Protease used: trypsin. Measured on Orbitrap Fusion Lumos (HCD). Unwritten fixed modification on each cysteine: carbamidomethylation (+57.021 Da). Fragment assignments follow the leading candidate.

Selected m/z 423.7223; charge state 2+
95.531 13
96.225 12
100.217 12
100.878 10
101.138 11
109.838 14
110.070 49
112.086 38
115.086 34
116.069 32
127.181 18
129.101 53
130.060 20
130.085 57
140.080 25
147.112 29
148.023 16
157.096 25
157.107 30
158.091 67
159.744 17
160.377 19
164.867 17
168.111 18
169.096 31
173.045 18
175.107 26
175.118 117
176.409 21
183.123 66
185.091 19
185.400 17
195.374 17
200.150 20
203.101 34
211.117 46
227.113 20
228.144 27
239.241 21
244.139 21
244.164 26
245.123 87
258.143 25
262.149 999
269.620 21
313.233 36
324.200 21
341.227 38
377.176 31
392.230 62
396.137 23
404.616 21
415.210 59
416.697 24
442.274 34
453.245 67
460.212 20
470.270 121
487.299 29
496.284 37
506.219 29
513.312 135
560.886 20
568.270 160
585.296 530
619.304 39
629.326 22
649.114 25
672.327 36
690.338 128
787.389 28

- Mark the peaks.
  112.086 -> imm R-NH3; 157.107 -> y1-H2O; 158.091 -> y1-NH3; 175.118 -> y1; 200.150 -> a2; 211.117 -> b2-NH3; 228.144 -> b2; 244.139 -> y2-H2O; 245.123 -> y2-NH3; 262.149 -> y2; 313.233 -> a3; 324.200 -> b3-NH3; 341.227 -> b3; 377.176 -> y3; 415.210 -> precursor-NH3++; 442.274 -> a4; 453.245 -> b4-NH3; 470.270 -> b4; 506.219 -> y4; 568.270 -> b5-NH3; 585.296 -> b5; 619.304 -> y5; 672.327 -> b6; 690.338 -> y6

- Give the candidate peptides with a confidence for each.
  RAIEDSR
Est. probability: 99%
Runners-up: n/a

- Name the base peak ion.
  m/z 262.149 corresponds to y2, i.e. the last 2 residues (SR), charge 1+.

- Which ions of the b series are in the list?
  b2, b3, b4, b5 and b6.